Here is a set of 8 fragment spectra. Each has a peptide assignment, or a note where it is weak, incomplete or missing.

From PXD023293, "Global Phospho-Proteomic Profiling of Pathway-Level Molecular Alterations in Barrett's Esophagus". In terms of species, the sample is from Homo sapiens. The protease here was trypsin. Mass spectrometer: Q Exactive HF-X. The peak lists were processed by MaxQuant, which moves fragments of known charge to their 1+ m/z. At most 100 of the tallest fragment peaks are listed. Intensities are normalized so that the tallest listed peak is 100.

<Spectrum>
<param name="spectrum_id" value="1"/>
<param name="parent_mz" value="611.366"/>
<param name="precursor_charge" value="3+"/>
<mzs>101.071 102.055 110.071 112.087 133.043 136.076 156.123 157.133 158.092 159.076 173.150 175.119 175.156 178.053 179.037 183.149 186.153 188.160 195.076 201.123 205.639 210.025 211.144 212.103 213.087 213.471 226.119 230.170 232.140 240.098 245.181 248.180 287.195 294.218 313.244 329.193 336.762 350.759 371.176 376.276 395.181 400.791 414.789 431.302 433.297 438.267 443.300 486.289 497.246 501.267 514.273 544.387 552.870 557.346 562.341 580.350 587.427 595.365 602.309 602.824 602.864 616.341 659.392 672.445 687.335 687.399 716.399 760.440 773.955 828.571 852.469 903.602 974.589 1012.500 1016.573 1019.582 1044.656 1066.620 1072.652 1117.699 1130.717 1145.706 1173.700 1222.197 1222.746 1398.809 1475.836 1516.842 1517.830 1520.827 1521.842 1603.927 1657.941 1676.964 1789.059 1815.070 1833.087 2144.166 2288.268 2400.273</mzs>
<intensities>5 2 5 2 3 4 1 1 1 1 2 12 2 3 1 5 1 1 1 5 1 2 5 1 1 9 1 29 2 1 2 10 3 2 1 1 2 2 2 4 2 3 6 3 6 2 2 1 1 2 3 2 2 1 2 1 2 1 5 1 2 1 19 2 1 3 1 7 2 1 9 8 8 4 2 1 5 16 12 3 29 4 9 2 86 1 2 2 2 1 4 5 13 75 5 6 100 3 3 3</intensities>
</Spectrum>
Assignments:
m/z 102.055: E immonium
m/z 230.170: intact tag
m/z 287.195: b1+
m/z 376.276: y1+
m/z 433.297: y2+
m/z 562.341: y3+
m/z 602.309: b4+
m/z 659.392: y4+
m/z 760.440: y5+
m/z 1044.656: a6+
m/z 1072.652: b6+
m/z 1117.699: y6+
m/z 1145.706: a7+
m/z 1173.700: b7+
Best candidate: [TMT6plex]-GSNNLK[TMT6plex]TPEGK[TMT6plex], very likely, 90%

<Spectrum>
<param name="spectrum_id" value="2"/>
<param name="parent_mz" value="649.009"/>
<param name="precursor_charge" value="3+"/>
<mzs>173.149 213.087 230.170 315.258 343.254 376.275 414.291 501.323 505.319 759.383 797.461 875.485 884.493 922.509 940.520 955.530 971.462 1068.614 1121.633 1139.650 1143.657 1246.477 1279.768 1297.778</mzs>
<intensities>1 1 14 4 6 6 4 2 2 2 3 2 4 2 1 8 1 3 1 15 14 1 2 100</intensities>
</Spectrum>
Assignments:
m/z 230.170: intact tag
m/z 376.275: y1+
m/z 759.383: b6+
m/z 875.485: y5+
m/z 971.462: b8+
Best candidate: [TMT6plex]-ASAQGDPDVPEC[Carbamidomethyl]LK[TMT6plex], very likely, 90%

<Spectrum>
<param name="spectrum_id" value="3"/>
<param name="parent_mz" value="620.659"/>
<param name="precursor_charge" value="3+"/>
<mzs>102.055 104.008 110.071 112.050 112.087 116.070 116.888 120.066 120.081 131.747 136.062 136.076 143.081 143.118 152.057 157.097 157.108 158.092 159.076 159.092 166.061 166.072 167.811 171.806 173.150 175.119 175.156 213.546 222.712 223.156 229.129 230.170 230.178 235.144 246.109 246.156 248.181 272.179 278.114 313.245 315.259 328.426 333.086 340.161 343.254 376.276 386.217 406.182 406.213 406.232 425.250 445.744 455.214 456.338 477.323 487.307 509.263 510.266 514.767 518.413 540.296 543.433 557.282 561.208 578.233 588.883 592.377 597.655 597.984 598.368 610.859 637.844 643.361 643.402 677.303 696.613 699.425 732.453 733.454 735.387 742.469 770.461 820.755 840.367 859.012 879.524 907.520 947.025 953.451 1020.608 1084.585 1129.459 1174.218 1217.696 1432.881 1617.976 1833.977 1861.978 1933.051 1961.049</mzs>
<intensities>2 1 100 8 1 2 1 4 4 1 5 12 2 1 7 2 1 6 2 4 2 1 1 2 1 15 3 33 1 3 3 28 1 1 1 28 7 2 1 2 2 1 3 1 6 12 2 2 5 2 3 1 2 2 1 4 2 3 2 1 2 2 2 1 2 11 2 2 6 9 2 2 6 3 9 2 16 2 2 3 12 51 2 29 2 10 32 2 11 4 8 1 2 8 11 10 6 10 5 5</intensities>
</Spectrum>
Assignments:
m/z 102.055: E immonium
m/z 110.071: H immonium
m/z 112.087: R-NH3 immonium
m/z 136.076: Y immonium
m/z 157.108: y1-H2O+
m/z 158.092: y1-NH3+
m/z 175.119: y1+
m/z 229.129: y2-NH3+
m/z 230.170: intact tag
m/z 246.156: y2+
m/z 315.259: a1+
m/z 333.086: int(C[Carbamidomethyl]GD)
m/z 343.254: b1+
m/z 456.338: b2+
m/z 561.208: y5-NH3+
m/z 578.233: y5+
m/z 677.303: y6+
m/z 699.425: b5+
m/z 742.469: a6+
m/z 770.461: b6+
m/z 840.367: y7+
m/z 879.524: a7+
m/z 907.520: b7+
m/z 953.451: y8+
m/z 1020.608: b8+
Best candidate: [TMT6plex]-LIEGGAHIYVC[Carbamidomethyl]GDAR, near certain, 99%

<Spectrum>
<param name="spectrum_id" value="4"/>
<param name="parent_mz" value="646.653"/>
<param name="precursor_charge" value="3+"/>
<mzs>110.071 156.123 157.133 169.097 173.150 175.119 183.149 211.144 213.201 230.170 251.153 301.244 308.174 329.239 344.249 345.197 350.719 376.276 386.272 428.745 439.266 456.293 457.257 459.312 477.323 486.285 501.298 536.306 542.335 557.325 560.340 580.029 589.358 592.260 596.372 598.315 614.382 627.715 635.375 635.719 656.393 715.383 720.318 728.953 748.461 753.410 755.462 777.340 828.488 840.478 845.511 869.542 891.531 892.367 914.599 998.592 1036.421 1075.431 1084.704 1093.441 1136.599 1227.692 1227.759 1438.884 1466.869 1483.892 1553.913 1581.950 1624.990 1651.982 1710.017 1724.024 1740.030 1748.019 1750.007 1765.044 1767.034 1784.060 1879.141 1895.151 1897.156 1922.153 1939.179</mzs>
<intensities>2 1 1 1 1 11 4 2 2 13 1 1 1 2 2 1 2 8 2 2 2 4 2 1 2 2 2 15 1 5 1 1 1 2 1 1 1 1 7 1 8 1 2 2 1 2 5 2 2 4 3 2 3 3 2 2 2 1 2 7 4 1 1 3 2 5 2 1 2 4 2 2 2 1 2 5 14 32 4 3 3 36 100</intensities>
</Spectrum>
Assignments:
m/z 230.170: intact tag
m/z 345.197: b1+
m/z 376.276: y1+
m/z 536.306: y2+
m/z 592.260: b3+
m/z 635.375: y3+
m/z 720.318: b4+
m/z 748.461: y4+
m/z 777.340: b5+
m/z 828.488: y5-NH3+
m/z 845.511: y5+
m/z 892.367: b6+
m/z 1036.421: b8+
m/z 1075.431: b9-H2O+
m/z 1093.441: b9+
Best candidate: [TMT6plex]-DSC[Carbamidomethyl]QGDSGGPLVC[Carbamidomethyl]K[TMT6plex], very likely, 90%

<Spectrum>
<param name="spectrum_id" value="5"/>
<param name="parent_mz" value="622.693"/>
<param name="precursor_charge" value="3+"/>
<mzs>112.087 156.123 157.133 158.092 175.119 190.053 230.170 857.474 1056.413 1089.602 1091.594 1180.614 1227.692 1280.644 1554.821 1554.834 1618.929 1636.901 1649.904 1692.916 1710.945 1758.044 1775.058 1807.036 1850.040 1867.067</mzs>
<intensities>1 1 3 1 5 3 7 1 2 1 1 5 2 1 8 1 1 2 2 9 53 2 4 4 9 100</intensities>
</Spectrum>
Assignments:
m/z 112.087: R-NH3 immonium
m/z 158.092: y1-NH3+
m/z 175.119: y1+
m/z 230.170: intact tag
Best candidate: [TMT6plex]-K[TMT6plex]LK[TMT6plex]EQC[Carbamidomethyl]GC[Carbamidomethyl]R, toss-up, 60%

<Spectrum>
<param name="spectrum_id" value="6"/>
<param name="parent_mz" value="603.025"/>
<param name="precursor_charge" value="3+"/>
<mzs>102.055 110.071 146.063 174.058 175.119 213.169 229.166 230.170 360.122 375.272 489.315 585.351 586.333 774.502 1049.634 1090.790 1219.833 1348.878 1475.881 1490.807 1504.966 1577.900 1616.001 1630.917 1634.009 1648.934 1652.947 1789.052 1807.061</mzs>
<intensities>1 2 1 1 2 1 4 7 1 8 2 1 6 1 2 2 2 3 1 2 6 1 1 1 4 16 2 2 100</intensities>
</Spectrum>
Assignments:
m/z 102.055: E immonium
m/z 146.063: a1+
m/z 174.058: b1+
m/z 230.170: intact tag
m/z 360.122: b3+
m/z 1090.790: y3+
m/z 1219.833: y4+
m/z 1348.878: y5+
m/z 1504.966: y7+
m/z 1616.001: y8-H2O+
m/z 1634.009: y8+
m/z 1807.061: precursor+
Best candidate: [Acetyl]-MEGVEEK[TMT6plex]K[TMT6plex]K[TMT6plex], very likely, 90%

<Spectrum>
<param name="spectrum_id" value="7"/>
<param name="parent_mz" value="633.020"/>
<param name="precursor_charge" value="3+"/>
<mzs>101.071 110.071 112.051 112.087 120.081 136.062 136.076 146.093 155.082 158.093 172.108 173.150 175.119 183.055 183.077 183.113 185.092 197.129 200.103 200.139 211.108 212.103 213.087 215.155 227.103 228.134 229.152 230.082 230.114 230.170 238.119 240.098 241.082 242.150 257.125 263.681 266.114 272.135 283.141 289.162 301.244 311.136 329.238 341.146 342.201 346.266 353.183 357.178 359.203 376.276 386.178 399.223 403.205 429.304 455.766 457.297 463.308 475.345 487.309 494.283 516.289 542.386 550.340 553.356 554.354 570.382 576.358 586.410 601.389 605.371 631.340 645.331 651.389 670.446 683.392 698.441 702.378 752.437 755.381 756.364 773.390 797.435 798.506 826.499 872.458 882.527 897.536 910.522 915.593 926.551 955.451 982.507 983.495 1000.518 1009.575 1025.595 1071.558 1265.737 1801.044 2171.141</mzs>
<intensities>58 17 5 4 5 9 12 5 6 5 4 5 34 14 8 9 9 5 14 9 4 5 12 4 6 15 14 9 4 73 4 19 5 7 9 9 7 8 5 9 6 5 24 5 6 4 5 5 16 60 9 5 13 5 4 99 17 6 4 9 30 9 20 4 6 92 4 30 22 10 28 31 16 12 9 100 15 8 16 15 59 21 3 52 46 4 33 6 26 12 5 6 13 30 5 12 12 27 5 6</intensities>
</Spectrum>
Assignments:
m/z 101.071: Q immonium
m/z 112.087: R-NH3 immonium
m/z 158.093: y1-NH3+
m/z 172.108: int(QA-CO)
m/z 175.119: y1+
m/z 200.103: int(QA)
m/z 200.139: int(QV-CO)
m/z 228.134: int(QV)
m/z 230.170: intact tag
m/z 242.150: int(QL)
m/z 257.125: int(QQ)
m/z 272.135: y2-NH3+
m/z 289.162: y2+
m/z 301.244: a1+
m/z 329.238: b1+
m/z 357.178: int(VQE)
m/z 386.178: y3-NH3+
m/z 403.205: y3+
m/z 429.304: a2+
m/z 457.297: b2+
m/z 516.289: y4+
m/z 542.386: a3+
m/z 553.356: b3-NH3+
m/z 570.382: b3+
m/z 645.331: y5+
m/z 670.446: a4+
m/z 698.441: b4+
m/z 755.381: y6-H2O+
m/z 756.364: y6-NH3+
m/z 773.390: y6+
m/z 798.506: a5+
m/z 826.499: b5+
m/z 872.458: y7+
m/z 897.536: b6+
m/z 982.507: y8-H2O+
m/z 983.495: y8-NH3+
m/z 1000.518: y8+
m/z 1025.595: b7+
m/z 1071.558: y9+
Best candidate: [TMT6plex]-VQLQQAQVQELNNR, near certain, 99%

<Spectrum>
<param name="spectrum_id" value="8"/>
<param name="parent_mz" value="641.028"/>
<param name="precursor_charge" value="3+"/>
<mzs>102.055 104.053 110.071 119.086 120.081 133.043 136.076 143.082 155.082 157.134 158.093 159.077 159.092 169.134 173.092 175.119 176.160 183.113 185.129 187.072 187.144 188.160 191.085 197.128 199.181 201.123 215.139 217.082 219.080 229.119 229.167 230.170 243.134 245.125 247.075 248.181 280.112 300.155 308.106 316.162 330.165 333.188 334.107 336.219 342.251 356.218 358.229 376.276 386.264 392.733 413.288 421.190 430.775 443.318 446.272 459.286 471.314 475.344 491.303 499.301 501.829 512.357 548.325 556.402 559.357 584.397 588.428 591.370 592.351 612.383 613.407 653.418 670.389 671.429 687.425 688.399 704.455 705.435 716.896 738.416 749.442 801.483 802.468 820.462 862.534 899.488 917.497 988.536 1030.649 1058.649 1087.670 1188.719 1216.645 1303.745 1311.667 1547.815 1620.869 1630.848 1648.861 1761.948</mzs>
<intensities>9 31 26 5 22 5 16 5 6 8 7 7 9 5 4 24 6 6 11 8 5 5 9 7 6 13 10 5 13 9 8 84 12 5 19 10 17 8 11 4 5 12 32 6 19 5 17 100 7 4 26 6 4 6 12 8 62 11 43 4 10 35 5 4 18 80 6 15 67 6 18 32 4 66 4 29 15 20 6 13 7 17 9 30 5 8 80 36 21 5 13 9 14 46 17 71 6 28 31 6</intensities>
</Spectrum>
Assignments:
m/z 104.053: M immonium
m/z 157.134: int(AL-CO)
m/z 159.077: int(DA-CO)
m/z 183.113: int(LS-H2O)
m/z 185.129: int(AL)
m/z 187.072: int(DA)
m/z 187.144: int(LT-CO)
m/z 191.085: int(SM-CO)
m/z 197.128: int(LT-H2O)
m/z 201.123: int(LS)
m/z 215.139: int(LT)
m/z 217.082: int(TD)
m/z 219.080: int(SM)
m/z 229.119: int(LD)
m/z 230.170: intact tag
m/z 247.075: int(MD)
m/z 300.155: int(DAL)
m/z 330.165: int(DLT)
m/z 334.107: int(SMD)
m/z 358.229: b2+
m/z 376.276: y1+
m/z 443.318: a3+
m/z 471.314: b3+
m/z 491.303: y2+
m/z 556.402: a4+
m/z 584.397: b4+
m/z 592.351: y3+
m/z 653.418: b5-H2O+
m/z 671.429: b5+
m/z 687.425: y4-H2O+
m/z 705.435: y4+
m/z 802.468: b6+
m/z 820.462: y5+
m/z 899.488: b7-H2O+
m/z 917.497: b7+
m/z 988.536: b8+
m/z 1216.645: b10+
Best candidate: [TMT6plex]-GALLSMDALDLTDK[TMT6plex], near certain, 99%